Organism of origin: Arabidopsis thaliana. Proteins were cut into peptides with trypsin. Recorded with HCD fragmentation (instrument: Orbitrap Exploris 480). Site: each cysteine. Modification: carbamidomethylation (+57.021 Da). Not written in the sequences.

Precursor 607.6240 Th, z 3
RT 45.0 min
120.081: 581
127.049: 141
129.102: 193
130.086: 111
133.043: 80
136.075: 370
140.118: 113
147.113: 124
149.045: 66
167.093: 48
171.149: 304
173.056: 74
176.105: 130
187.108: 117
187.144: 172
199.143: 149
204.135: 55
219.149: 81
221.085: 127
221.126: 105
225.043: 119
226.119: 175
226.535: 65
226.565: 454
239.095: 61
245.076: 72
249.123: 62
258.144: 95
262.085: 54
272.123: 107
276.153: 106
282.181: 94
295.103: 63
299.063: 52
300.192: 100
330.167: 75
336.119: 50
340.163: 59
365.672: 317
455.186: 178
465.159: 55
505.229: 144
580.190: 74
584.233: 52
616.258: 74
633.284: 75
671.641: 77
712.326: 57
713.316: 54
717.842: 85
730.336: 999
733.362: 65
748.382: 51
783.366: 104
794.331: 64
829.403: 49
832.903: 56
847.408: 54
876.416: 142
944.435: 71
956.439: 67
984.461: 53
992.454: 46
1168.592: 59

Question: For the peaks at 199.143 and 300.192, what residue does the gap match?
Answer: Peak-to-peak difference 101.049; matches threonine (T), residue mass 101.048.

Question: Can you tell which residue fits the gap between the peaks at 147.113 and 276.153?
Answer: Here the gap is 129.040, a match for glutamate (E) with its residue mass of 129.043.

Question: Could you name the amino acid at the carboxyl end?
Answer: K, that is, lysine.

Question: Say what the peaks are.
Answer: 129.10 (y1-H2O+), 130.09 (y1-NH3+), 136.08 (imm. Y), 147.11 (y1+), 171.15 (a2+), 173.06 (int(DG)), 199.14 (b2+), 226.12 (int(PQ)), 245.08 (int(ED)), 258.14 (y2-H2O+), 276.15 (y2+), 282.18 (b3-H2O+), 300.19 (b3+), 330.17 (int(TID)), 336.12 (int(DGY)), 340.16 (int(PQN)), 365.67 (y6++), 455.19 (int(PQND)), 465.16 (int(DGYE)), 505.23 (y4+), 584.23 (int(PQNDE)), 616.26 (y5-NH3+), 633.28 (y5+), 712.33 (y6-H2O+), 713.32 (y6-NH3+), 730.34 (y6+), 748.38 (b7+), 829.40 (y7+), 944.44 (y8+), 992.45 (b9+)

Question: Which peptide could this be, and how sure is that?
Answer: VVTIDGYEDVPQNDEK
Estimated probability: 0.99

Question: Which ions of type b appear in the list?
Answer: b2, b3, b7 and b9.

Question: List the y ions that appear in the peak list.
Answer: y1, y2, y4, y5, y6, y7 and y8.

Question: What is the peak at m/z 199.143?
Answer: Peak at m/z 199.143, assigned b2+: the first 2 residues (VV), charge 1+.